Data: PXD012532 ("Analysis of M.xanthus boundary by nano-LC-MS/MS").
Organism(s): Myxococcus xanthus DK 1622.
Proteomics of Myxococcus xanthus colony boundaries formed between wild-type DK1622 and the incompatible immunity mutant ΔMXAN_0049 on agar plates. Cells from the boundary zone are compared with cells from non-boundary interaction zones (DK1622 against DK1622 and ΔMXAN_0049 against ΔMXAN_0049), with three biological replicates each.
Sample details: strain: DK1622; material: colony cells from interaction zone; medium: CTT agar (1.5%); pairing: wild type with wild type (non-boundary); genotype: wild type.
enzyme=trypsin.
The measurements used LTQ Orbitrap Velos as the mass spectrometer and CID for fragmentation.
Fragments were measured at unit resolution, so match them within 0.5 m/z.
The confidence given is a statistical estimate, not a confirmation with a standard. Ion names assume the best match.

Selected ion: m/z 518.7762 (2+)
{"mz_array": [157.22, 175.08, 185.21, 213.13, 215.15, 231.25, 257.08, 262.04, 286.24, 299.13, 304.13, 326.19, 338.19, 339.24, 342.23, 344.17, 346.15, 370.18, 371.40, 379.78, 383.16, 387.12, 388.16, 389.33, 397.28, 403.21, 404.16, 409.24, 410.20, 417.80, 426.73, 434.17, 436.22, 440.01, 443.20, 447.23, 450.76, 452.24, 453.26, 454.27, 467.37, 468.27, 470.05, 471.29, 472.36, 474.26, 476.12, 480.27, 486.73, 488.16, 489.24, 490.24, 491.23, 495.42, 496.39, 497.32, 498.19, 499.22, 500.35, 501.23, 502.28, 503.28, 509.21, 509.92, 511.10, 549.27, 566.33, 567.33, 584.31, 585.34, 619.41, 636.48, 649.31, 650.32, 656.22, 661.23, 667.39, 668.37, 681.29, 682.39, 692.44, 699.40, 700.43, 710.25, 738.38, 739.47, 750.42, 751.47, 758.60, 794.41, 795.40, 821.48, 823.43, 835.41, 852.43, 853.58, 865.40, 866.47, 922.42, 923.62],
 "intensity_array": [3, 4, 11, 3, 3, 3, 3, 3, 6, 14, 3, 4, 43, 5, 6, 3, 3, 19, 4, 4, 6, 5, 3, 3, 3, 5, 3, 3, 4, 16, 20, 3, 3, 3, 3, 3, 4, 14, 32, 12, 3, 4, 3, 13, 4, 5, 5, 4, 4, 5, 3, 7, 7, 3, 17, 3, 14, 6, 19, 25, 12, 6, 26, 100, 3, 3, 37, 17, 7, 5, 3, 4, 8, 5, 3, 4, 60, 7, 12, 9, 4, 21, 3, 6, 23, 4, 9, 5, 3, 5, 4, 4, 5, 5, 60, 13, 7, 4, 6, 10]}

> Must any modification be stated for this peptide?
No.

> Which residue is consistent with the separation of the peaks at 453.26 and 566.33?
The observed gap, 113.07, agrees with the residue mass of leucine or isoleucine (L/I), 113.08.

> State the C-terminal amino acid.
Arginine, symbol R.

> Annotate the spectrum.
y_1	175.08
b_2	185.21
b_3	299.13
y_2	338.19
b_4	370.18
y_7-H2O^2+	417.80
y_7^2+	426.73
y_3-NH3	436.22
y_3	453.26
b_5	471.29
b_5 isotope	472.36
parent-H2O^2+	509.92
y_4-NH3	549.27
y_4	566.33
b_6	584.31
y_5-H2O	649.31
y_5	667.39
y_5 isotope	668.37
b_7-H2O	681.29
b_7	699.40
b_7 isotope	700.43
y_6	738.38
y_6 isotope	739.47
y_7-NH3	835.41
y_7	852.43
y_7 isotope	853.58
y_8	923.62

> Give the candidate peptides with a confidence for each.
{"LANATLDYR": "99%"}

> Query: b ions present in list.
b2, b3, b4, b5, b6 and b7.